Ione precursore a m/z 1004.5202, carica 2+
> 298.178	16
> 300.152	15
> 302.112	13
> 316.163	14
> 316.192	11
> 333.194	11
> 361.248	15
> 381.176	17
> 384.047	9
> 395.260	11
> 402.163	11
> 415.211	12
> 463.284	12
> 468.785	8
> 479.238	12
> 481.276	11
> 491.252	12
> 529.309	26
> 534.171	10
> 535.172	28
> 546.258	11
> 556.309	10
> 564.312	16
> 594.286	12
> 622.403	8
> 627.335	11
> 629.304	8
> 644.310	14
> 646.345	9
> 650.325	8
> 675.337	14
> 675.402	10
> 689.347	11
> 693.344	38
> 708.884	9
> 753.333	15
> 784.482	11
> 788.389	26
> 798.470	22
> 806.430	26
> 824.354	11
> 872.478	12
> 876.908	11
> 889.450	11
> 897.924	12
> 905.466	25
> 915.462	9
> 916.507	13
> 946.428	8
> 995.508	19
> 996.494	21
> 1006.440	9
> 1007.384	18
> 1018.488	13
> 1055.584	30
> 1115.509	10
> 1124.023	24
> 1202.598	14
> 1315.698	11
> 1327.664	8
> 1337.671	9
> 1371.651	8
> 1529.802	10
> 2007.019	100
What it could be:
- TTLYDVLM[+15.9949]GEAPVVDAAVK	fairly high
PTMs: oxidation on M8; Calculated monoisotopic mass: 2007.0234 Da; Precursor mass error: +1.2 ppm; Cleavages seen: 7 of 18; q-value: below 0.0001; Order not fixed by the main ion series: T1-L3, G9-A11, P12-K19
Matched peaks: 693.344 (b6), 1055.584 (y11), 806.430 (b7), 798.470 (y8), 995.508 (parent-H2O++), 298.178 (b3-H2O), 1202.598 (y12), 675.337 (b6-H2O), 491.252 (internal LYDV), 594.286 (b5), 316.192 (b3), 1315.698 (y13), 1529.802 (y15)

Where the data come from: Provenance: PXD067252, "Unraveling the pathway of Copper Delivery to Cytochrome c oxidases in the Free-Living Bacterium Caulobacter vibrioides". The sample analysed here came from Caulobacter vibrioides NA1000. The sample: strain: NA1000; material: whole cells. Digestion of the proteins employed trypsin. Analysis was carried out on timsTOF Pro.